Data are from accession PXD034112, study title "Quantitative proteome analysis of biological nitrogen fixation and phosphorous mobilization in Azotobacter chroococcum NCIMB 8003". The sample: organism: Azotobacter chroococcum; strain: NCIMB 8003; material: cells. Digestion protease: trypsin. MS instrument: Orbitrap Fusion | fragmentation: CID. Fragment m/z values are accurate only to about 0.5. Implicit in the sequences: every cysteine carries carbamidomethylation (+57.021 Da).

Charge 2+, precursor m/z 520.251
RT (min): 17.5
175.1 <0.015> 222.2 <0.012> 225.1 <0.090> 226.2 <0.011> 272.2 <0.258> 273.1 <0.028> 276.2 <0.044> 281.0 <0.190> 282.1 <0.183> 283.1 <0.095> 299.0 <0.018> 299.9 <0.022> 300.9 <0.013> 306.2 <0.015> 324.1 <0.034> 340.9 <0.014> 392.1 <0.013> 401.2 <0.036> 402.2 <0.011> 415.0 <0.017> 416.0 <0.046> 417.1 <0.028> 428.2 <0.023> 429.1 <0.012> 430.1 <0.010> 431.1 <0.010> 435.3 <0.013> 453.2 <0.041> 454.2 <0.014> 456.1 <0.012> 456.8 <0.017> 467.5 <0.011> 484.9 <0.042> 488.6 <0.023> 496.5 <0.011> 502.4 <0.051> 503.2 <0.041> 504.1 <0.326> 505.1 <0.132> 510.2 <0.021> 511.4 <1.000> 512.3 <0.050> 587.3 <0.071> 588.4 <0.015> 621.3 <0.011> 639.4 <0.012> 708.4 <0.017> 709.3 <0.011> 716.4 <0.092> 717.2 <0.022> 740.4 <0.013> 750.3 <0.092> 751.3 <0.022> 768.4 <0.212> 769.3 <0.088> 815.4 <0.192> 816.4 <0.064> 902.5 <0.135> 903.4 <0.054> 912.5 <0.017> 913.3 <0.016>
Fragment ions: 225.1 b2 | 272.2 y2 | 324.1 b3 | 401.2 y3 | 402.2 y3 13C | 453.2 b4 | 454.2 b4 13C | 510.2 b5 | 511.4 parent-H2O++ | 587.3 y5 | 588.4 y5 13C | 716.4 y6 | 717.2 y6 13C | 750.3 b7-H2O | 751.3 b7-H2O 13C | 768.4 b7 | 769.3 b7 13C | 815.4 y7 | 816.4 y7 13C | 902.5 y8 | 903.4 y8 13C
Suggested sequence: HSVEGEEPR
Certainty: 99%
PTMs: none
Explained intensity: 61%
Backbone bonds with an ion: 7 of 8
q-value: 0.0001
Stretches of unproven order: P8-R9